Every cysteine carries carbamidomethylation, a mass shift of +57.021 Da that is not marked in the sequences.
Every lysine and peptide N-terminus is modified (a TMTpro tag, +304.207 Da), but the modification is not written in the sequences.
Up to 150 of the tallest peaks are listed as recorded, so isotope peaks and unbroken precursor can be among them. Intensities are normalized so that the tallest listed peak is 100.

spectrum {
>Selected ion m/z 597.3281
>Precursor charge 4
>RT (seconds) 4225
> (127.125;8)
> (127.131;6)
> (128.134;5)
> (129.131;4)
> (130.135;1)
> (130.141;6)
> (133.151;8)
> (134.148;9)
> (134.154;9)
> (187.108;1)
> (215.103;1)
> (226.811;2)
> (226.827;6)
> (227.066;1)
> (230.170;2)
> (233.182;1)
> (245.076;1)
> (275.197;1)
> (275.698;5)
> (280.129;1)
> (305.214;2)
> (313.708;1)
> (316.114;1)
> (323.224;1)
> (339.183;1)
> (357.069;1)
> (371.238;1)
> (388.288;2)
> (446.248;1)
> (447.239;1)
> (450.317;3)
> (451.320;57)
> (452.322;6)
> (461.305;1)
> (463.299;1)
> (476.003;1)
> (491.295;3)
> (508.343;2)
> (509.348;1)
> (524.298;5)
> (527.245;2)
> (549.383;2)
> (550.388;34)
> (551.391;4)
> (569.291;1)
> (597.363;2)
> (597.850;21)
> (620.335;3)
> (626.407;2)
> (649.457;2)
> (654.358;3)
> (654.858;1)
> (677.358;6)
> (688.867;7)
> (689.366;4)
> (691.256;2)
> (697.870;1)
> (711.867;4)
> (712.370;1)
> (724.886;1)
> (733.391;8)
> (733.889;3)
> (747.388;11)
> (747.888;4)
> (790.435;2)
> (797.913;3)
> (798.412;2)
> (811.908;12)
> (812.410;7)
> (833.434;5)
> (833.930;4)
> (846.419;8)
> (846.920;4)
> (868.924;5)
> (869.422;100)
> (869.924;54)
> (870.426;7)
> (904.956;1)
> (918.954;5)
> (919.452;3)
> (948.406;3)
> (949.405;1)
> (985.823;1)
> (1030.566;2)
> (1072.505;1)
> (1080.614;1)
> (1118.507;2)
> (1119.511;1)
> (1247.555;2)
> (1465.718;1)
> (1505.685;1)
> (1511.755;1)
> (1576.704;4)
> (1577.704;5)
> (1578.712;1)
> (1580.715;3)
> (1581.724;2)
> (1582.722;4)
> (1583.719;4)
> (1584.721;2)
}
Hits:
* WEGITRPYS[Formyl]AEDVVK [0.90]
Modified residues: formylation on S9
Chemical formula: C96[13C]14H170N22[15N]4O32
Calculated monoisotopic mass: 2385.2826 Da
Explained intensity: 73%
Bonds covered: 12 of 14
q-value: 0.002
Precursor neutral mass: 2385.283 Da
Stretches of unproven order: T5-R6, P7-Y8
Matched peaks:
869.422: b12++
451.320: y1
869.924: b12++ isotope
550.388: y2
811.908: b11++
747.388: b10++
134.154: tag reporter
134.148: tag reporter
133.151: tag reporter
127.125: tag reporter
870.426: b12++ 2nd isotope
812.410: b11++ isotope
127.131: tag reporter
130.141: tag reporter
677.358: b3
452.322: y1 isotope
918.954: b13++
524.298: b6++
128.134: tag reporter
275.698: y2++
747.888: b10++ isotope
551.391: y2 isotope
711.867: b9++
129.131: tag reporter
654.358: b8++
491.295: b1
620.335: b2
919.452: b13++ isotope
305.214: cleaved tag
790.435: b4
691.256: int. PYS[Formyl]AED
649.457: y3
1030.566: b6-NH3
187.108: int. DV-CO
130.135: tag reporter
712.370: b9++ isotope
654.858: b8++ isotope
215.103: int. DV
245.076: int. ED
227.066: int. ED-H2O
463.299: a1
371.238: int. ITR
316.114: int. S[Formyl]AE

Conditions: The peptides result from digestion with trypsin. The instrument in this experiment was Orbitrap Fusion Lumos.